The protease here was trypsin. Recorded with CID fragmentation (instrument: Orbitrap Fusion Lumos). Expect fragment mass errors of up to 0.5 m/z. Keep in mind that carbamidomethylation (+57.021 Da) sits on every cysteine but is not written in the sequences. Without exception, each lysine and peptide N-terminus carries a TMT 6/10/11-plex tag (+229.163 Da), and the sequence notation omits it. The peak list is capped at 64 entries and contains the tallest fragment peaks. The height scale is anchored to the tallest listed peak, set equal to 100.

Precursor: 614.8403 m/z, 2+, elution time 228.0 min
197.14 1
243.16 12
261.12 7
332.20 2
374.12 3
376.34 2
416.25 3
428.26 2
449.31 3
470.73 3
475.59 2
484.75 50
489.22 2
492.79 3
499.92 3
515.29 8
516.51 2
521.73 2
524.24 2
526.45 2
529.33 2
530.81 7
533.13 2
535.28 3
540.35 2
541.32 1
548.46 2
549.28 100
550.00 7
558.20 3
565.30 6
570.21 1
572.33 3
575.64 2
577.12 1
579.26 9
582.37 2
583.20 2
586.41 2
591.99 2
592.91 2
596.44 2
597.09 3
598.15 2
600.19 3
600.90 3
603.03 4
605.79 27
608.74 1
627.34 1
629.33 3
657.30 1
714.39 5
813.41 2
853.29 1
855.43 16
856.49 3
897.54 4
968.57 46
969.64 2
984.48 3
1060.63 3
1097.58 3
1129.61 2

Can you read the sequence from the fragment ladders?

The uncharged mass of the precursor at m/z 614.8403 (2+) is 1227.666 Da.

y ions read from the C-terminal end; the starting point is water plus a proton (19.018):
y2 261.12: +242.10 = a gap consistent with E + L/I, or N + Q
y3 374.12: +113.00 = L/I
y 714.39: +340.27 = a gap (residues unknown)
y 813.41: +99.02 = V
From the final y ion to the full peptide (MH+): 415.26 = W with the terminal +229.16

Start at 1.007 (a proton) and follow the b series from the N-terminus:
b1 416.25: +415.24 = W with the terminal +229.16
b2 515.29: +99.04 = V
b3 572.33: +57.04 = G
b4 629.33: +57.00 = G
b6 855.43: +226.10 = a gap consistent with E + P, or L/I + L/I
b7 968.57: +113.14 = L/I
b8 1097.58: +129.01 = E
From the end of the b ladder to the whole peptide (MH+, less water): 113.08 = L/I

Sequence with mass gaps: WVGG{226.10}LEL. L = Leu or Ile.

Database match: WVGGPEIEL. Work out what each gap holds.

Gap 226.10 -> PE (226.095)
The whole peptide comes to 1227.670 Da, against 1227.666 measured.

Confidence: confident, 99%
Fragment annotation:
* 968.57 = b7
* 605.79 = p-H2O²⁺
* 855.43 = b6
* 243.16 = y2-H2O
* 515.29 = b2
* 261.12 = y2
* 714.39 = y7
* 856.49 = b6 iso1
* 629.33 = b4
* 1097.58 = b8
* 416.25 = b1
* 374.12 = y3
* 572.33 = b3
* 969.64 = b7 iso1
* 813.41 = y8